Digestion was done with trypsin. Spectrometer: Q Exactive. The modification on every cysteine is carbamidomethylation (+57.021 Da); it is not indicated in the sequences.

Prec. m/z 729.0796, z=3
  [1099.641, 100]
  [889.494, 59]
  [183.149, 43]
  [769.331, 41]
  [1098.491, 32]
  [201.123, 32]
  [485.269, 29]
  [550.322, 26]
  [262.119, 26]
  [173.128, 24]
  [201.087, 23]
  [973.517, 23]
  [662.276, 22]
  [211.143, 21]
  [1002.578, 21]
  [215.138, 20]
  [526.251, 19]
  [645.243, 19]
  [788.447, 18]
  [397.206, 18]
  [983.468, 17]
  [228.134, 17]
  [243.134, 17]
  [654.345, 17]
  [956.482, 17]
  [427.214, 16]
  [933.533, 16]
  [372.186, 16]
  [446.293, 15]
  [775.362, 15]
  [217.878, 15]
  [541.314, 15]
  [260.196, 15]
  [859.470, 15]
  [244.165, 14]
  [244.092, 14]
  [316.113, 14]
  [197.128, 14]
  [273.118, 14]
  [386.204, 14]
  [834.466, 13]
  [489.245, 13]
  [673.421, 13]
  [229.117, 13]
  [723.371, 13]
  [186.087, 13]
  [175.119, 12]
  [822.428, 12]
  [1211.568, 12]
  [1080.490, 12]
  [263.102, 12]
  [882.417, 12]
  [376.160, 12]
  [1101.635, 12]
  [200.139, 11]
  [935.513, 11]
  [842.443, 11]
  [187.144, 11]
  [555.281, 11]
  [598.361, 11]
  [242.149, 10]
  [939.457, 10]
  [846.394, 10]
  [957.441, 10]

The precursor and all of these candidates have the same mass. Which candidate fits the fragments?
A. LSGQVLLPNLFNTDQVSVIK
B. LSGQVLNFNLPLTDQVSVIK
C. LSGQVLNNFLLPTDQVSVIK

Final answer: B, LSGQVLNFNLPLTDQVSVIK.

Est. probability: 0.99
Peaks accounted for: 173.128: a2, 201.123: b2, 215.138: y4-NH3(2+), 260.196: y2, 273.118: int SGQ, 372.186: int SGQV, 376.160: int NFN, 386.204: b4, 446.293: y4, 485.269: b5, 489.245: int LNFN, 541.314: y10-H2O(2+), 550.322: y10(2+), 598.361: b6, 654.345: int PLTDQV, 673.421: y6, 788.447: y7, 842.443: b8-NH3, 859.470: b8, 889.494: y8, 956.482: b9-NH3, 973.517: b9, 1002.578: y9, 1099.641: y10
Likely interfering peptide: QAFDEAIAELDTLNEESYK [z=3] - 397.206: y3, 526.251: y4, 662.276: b6, 769.331: y6, 775.362: b7, 846.394: b8, 882.417: y7, 983.468: y8, 1098.491: y9